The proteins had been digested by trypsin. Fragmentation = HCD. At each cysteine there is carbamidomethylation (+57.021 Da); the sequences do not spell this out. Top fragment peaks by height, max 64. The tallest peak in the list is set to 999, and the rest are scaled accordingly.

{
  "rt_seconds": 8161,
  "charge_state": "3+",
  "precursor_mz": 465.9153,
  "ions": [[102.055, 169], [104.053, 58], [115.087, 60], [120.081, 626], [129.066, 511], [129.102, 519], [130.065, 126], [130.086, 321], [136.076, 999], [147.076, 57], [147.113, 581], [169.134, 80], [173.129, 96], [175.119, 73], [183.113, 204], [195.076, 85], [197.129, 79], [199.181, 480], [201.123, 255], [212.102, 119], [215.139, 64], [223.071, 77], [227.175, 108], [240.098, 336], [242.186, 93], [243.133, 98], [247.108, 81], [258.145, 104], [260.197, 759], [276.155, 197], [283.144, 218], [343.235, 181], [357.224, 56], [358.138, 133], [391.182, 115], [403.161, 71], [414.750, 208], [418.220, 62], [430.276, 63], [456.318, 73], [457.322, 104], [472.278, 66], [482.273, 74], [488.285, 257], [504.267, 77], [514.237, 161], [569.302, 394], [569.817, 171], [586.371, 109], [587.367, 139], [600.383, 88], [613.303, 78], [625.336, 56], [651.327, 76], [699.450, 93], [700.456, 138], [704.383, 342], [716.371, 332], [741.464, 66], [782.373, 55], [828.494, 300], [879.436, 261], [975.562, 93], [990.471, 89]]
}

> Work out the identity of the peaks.
147.113 y(1), 260.197 y(2), 472.278 y(4), 741.464 y(6), 828.494 y(7), 414.750 y(7)++, 975.562 y(8), 488.285 y(8)++, 569.817 y(9)++, 129.102 y(1)-H2O, 130.086 y(1)-NH3, 242.186 y(2)-H2O, 625.336 y(10)-NH3++, 240.098 b(2)-H2O, 403.161 b(3)-H2O, 102.055 a(1), 173.129 int. SL-CO, 183.113 int. SL-H2O, 201.123 int. SL, 357.224 int. SLR, 482.273 int. LRPD, 120.081 imm F, 136.076 imm Y

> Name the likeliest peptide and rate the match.
EQYFSLRPDLK
Assignment confidence: 99%

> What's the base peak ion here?
m/z 136.076 is due to imm Y, that is, the immonium ion of tyrosine.

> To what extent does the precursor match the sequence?
The theoretical value, m/z 465.9137, yields a relative error of +3.3 ppm.